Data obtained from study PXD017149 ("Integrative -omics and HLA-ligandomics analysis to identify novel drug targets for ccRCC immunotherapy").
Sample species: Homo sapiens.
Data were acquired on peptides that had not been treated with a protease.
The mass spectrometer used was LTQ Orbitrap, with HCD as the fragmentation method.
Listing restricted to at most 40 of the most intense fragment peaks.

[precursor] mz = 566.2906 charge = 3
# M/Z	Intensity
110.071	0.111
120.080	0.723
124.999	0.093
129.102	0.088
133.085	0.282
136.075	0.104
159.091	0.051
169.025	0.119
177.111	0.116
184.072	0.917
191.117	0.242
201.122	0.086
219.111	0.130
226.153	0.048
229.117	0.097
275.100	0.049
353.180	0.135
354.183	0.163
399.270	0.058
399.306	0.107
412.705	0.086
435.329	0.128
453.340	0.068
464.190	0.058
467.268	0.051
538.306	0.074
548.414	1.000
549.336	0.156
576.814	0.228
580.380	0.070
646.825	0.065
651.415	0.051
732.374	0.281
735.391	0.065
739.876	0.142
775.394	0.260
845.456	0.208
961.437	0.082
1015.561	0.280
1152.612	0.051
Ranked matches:
* FAYYHGLLGNRLWS - 99%
Formula: C82H113N21O19
Monoisotopic mass: 1695.8522 Da
Precursor mass error: -1.3 ppm
Bond coverage: 7 of 13
Protein's organism: Homo sapiens
Annotation:
- 110.071: H immonium
- 120.080: F immonium
- 136.075: Y immonium
- 159.091: W immonium
- 191.117: a2
- 219.111: b2
- 354.183: a3
- 464.190: YYH internal
- 576.814: y10++
- 646.825: b11++
- 732.374: y6
- 739.876: y12++
- 775.394: y13++
- 845.456: y7
- 1015.561: y9
- 1152.612: y10